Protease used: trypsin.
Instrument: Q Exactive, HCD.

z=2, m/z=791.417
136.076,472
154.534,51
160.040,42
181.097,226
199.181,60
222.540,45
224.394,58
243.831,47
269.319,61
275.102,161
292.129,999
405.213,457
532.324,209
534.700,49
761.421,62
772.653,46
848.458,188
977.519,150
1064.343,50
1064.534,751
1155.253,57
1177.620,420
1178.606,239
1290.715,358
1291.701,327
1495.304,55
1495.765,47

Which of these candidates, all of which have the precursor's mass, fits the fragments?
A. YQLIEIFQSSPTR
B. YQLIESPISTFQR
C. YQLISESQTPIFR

Option C: YQLISESQTPIFR.

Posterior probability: 99%
Fragment assignments: y4 at 532.324, y6 at 761.421, y7 at 848.458, y9 at 1064.534, y10 at 1177.620, y11 at 1290.715, b2 at 292.129, b3 at 405.213, b2-NH3 at 275.102, immonium Y at 136.076